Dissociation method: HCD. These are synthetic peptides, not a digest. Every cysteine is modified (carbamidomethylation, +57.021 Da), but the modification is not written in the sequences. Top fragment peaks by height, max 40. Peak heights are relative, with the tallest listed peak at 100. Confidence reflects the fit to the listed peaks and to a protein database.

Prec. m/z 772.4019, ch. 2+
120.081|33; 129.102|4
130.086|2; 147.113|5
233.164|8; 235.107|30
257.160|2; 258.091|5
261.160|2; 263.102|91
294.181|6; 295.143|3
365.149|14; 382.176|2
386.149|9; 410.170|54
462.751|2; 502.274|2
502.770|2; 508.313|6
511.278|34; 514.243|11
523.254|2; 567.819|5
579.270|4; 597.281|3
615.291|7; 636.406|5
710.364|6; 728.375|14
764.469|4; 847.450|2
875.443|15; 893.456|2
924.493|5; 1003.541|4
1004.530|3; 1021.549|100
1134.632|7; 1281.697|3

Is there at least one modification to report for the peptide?
No, none to report.

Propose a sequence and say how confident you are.
DFFIPCQKTLFK 99%

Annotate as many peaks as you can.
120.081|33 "F immonium"; 129.102|4 "y1-H2O"
130.086|2 "y1-NH3"; 147.113|5 "y1"
233.164|8 "internal FI-CO"; 235.107|30 "a2"
257.160|2 "internal QK"; 258.091|5 "internal PC"
261.160|2 "internal FI"; 263.102|91 "b2"
294.181|6 "y2"; 295.143|3 "internal FF"
365.149|14 "unknown"; 382.176|2 "a3"
386.149|9 "internal PCQ"; 410.170|54 "b3"
462.751|2 "y7++"; 502.274|2 "y8-H2O++"
502.770|2 "y8-NH3++"; 508.313|6 "y4"
511.278|34 "y8++"; 514.243|11 "internal PCQK"
523.254|2 "b4"; 567.819|5 "y9++"
579.270|4 "unknown"; 597.281|3 "unknown"
615.291|7 "internal PCQKT"; 636.406|5 "y5"
710.364|6 "unknown"; 728.375|14 "internal PCQKTL"
764.469|4 "y6"; 847.450|2 "unknown"
875.443|15 "unknown"; 893.456|2 "unknown"
924.493|5 "y7"; 1003.541|4 "y8-H2O"
1004.530|3 "y8-NH3"; 1021.549|100 "y8"
1134.632|7 "y9"; 1281.697|3 "y10"

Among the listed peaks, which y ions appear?
y1, y2, y4, y5, y6, y7, y8, y9 and y10.

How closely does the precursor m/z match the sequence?
The mass error is -0.8 ppm, as the calculated m/z is 772.4025.

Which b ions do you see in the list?
b2, b3 and b4.